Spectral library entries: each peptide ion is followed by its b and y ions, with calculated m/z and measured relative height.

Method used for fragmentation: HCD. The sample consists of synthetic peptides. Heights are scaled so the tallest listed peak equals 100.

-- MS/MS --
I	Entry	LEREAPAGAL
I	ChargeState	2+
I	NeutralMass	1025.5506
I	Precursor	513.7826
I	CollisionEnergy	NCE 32
# m/e,rel. int. [%],label
132.1019,50,y1
203.1390,19,y2
260.1605,3,y3
300.1610,2,b5++
331.1976,1,y4
348.6874,8,b6++
384.2060,6,b7++
412.7167,32,b8++
428.2504,8,y5
448.2352,10,b9++
528.2776,6,b4
599.3148,27,b5
628.3301,1,y7
696.3675,2,b6
767.4046,27,b7
784.4312,4,y8
824.4261,100,b8
895.4632,59,b9
913.4738,3,y9

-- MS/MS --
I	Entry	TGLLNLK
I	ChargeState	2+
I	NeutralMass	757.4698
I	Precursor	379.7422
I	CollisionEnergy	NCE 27
# m/e,rel. int. [%],label
147.1128,19,y1
159.0764,44,b2
244.1656,3,y4++
260.1969,14,y2
272.1605,15,b3
300.7076,11,y5++
329.2183,3,y6++
374.2398,25,y3
385.2445,2,b4
487.3239,81,y4
499.2875,2,b5
600.4079,67,y5
612.3715,2,b6
657.4294,100,y6

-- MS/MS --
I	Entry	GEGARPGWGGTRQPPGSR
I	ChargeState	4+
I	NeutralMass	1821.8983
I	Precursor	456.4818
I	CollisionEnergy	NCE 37
# m/e,rel. int. [%],label
175.1190,15,y1
187.0713,17,b2
208.6162,2,y4++
244.0928,2,b3
257.1426,3,y5++
262.1510,2,y2
319.1725,4,y3
319.1738,4,y9+++
416.2252,17,y4
449.7463,1,y8++
451.5655,4,y13+++
471.2310,1,b5
478.2570,5,y9++
503.5992,3,y14+++
506.7678,30,y10++
513.2780,29,y5
527.2782,7,y15+++
546.2853,100,y16+++
550.2695,7,b17+++
568.2838,1,b6
589.2996,2,y17+++
591.7917,1,b12++
599.8074,7,y11++
625.3052,6,b7
628.3182,12,y12++
641.3365,7,y6
676.8445,44,y13++

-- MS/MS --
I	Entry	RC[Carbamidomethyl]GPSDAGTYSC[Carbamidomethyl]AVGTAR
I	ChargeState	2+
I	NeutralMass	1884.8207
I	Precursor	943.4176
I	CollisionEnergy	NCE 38
# m/e,rel. int. [%],label
175.1190,44,y1
246.1561,6,y2
404.2252,8,y4
574.3307,9,y6
673.2722,100,b6
902.3785,9,b9
1152.4739,8,b11
1213.5630,94,y12
1569.6962,9,y16

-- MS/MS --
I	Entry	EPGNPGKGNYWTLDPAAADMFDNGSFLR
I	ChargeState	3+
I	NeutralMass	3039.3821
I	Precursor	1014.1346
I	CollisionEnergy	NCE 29
# m/e,rel. int. [%],label
175.1190,23,y1
227.1026,5,b2
284.1241,13,b3
288.2030,4,y2
398.1670,10,b4
426.2039,20,b9++
435.2714,7,y3
579.3250,11,y5
651.2991,5,b12++
693.3679,33,y6
737.3577,6,b8
756.3510,65,y14++
765.3546,11,b14++
808.3948,30,y7
955.4632,51,y8
1086.5037,39,y9
1201.5306,57,y10
1272.5677,53,y11
1273.5920,37,y23++
1301.5909,7,b12
1343.6049,33,y12
1414.6420,24,y13
1511.6947,100,y14
1529.7019,19,b14
1626.7217,17,y15

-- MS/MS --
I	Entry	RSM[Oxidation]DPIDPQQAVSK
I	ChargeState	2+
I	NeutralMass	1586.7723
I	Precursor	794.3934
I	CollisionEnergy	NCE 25
# m/e,rel. int. [%],label
147.1128,5,y1
234.1448,21,y2
333.2133,7,y3
404.2504,7,y4
506.2028,52,b4
528.7426,2,b9++
532.3090,4,y5
592.7719,12,b10++
628.2904,29,b11++
677.8246,7,b12++
716.3396,7,b6
716.3428,7,y13++
721.3406,4,b13++
757.4203,90,y7
831.3665,100,b7
872.4472,2,y8
928.4193,1,b8
1056.4779,7,b9
1082.5841,40,y10
1184.5365,4,b10
1255.5736,6,b11
1354.6420,12,b12
1441.6740,3,b13

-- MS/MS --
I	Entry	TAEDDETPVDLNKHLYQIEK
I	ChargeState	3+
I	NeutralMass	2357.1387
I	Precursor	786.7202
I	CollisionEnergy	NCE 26
# m/e,rel. int. [%],label
147.1128,4,y1
173.0921,77,b2
276.1554,5,y2
302.1347,20,b3
389.2395,4,y3
417.1616,12,b4
465.7558,3,y7++
517.2980,3,y4
529.8033,1,y8++
532.1885,9,b5
643.3668,10,y10++
661.2311,7,b6
680.3614,7,y5
700.8802,7,y11++
750.4145,3,y12++
762.2788,6,b7
793.4454,6,y6
798.9409,100,y13++
839.8996,1,b15++
849.4647,51,y14++
913.9860,28,y15++
930.5043,8,y7
971.4995,38,y16++
985.4605,1,b17++
1029.0129,77,y17++
1042.0026,1,b18++
1058.5994,1,y8
1093.5342,99,y18++
1106.5238,3,b19++
1129.0527,9,y19++
1172.6422,2,y9
1285.7263,3,y10
1400.7533,1,y11
1596.8744,1,y13

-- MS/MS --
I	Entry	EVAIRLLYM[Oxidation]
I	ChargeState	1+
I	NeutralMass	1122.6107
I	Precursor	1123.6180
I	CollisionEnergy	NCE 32
# m/e,rel. int. [%],label
166.0532,6,y1
229.1183,9,b2
300.1554,36,b3
329.1166,10,y2
413.2395,17,b4
555.2847,3,y4
569.3406,66,b5
682.4246,19,b6
795.5087,30,b7
824.4698,4,y6
958.5720,100,b8
994.5754,9,y8

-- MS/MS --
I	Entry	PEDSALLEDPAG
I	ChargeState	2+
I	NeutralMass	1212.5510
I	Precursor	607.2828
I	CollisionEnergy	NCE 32
# m/e,rel. int. [%],label
147.0764,5,y2
227.1026,10,b2
244.1292,100,y3
342.1296,43,b3
359.1561,27,y4
429.1616,11,b4
488.1987,3,y5
500.1987,32,b5
601.2828,6,y6
613.2828,48,b6
726.3668,17,b7
855.4094,8,b8
970.4364,45,b9

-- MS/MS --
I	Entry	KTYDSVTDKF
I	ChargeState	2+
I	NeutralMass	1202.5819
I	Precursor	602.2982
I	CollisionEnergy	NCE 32
# m/e,rel. int. [%],label
166.0863,27,y1
230.1499,21,b2
294.1812,60,y2
298.1397,2,b5++
393.2133,9,b3
409.2082,27,y3
508.2402,37,b4
510.2558,50,y4
519.7587,5,b9++
538.2507,7,y9++
595.2722,16,b5
609.3243,12,y5
694.3406,44,b6
696.3563,35,y6
795.3883,27,b7
811.3832,34,y7
910.4153,100,b8
974.4465,71,y8
1038.5103,14,b9
1075.4943,80,y9

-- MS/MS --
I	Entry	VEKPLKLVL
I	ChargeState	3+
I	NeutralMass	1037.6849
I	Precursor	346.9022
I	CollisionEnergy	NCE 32
# m/e,rel. int. [%],label
132.1019,100,y1
229.1183,21,b2
231.1703,20,y2
341.7467,26,y6++
357.2133,7,b3
472.3493,30,y4
585.4334,9,y5
682.4861,44,y6
695.4450,11,b6
808.5291,12,b7